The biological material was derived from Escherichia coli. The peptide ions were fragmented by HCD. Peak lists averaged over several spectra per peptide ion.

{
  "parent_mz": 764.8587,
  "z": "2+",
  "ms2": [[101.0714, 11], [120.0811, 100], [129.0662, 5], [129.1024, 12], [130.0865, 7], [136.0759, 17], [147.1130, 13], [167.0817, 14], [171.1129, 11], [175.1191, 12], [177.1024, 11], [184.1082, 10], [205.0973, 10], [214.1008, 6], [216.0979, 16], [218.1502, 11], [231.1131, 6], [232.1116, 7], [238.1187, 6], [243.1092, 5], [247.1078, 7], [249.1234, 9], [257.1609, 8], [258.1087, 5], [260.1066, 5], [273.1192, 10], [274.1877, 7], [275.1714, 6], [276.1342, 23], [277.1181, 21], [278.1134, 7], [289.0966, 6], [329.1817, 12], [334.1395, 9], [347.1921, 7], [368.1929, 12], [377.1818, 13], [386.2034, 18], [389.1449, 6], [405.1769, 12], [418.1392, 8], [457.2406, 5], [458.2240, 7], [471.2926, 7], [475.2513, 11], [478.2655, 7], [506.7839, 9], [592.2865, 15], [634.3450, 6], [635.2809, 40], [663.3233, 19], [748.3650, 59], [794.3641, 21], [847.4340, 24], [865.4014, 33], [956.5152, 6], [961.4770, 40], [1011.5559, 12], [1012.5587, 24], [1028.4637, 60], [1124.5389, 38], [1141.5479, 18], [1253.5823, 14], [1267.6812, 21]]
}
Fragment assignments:
101.0714  a2
120.0811  Imm-F
129.0662  b2
129.1024  y1-18
130.0865  y1-17
136.0759  Imm-Y
147.1130  y1
177.1024  GF-28 internal
205.0973  GF internal
218.1502  y2
249.1234  FE-28 internal
258.1087  QE internal
276.1342  b3
277.1181  FE internal
278.1134  YN internal
289.0966  C[Carbamidomethyl]Q internal
329.1817  y3-18
334.1395  GFE internal
347.1921  y3
377.1818  a4
405.1769  b4
418.1392  C[Carbamidomethyl]QE internal
457.2406  y4-18
458.2240  y4-17
475.2513  y4
635.2809  y5
748.3650  y6
847.4340  y7
961.4770  y8
1124.5389  y9
1253.5823  y10
Best match: AGFEYNVLC[Carbamidomethyl]QEAK, probability 99%
Formula: C67H101N17O22S
Monoisotopic mass: 1527.7028 Da
Explained intensity: 57%
Bonds covered: 11 of 12
Order taken from the database: A1-G2